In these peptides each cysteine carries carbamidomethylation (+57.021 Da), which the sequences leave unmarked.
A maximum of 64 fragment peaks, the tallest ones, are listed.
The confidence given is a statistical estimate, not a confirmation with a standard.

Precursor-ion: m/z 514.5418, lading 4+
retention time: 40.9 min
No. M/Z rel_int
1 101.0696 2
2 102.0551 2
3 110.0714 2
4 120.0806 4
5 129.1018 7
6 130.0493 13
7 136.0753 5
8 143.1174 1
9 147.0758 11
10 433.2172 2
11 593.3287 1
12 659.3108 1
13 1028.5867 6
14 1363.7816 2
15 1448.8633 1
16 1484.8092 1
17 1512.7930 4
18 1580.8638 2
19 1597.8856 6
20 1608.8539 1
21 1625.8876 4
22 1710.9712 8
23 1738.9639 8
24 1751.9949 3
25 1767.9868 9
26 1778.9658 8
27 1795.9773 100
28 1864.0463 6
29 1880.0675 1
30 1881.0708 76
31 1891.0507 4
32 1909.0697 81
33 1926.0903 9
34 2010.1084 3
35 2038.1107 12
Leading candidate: RFEPEKLREGRNIIGLQ, 0.99
Modified residues: none; Backbone bonds with an ion: 7 of 16; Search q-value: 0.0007; From protein: Calponin-1 (Cnn1, Q08091); Location: 151-167; Taxon: Mus musculus; Precursor neutral mass: 2054.138 Da
Identified fragments: immonium Q 101.0696, immonium E 102.0551, immonium F 120.0806, y1-NH3 130.0493, y1 147.0758, b3 433.2172, b5 659.3108, a12 1484.8092, b12 1512.7930, a13 1597.8856, b13-NH3 1608.8539, b13 1625.8876, a14 1710.9712, b14 1738.9639, a15 1767.9868, b15-NH3 1778.9658, b15 1795.9773, a16 1881.0708, b16-H2O 1891.0507, b16 1909.0697

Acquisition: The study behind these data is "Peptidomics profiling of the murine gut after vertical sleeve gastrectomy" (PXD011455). Sample: Mus musculus. Conditions of this sample: extract: 80% acetonitrile supernatant, HLB solid phase extraction, reduced and alkylated peptides. Protease: none. Acquired on Q Exactive.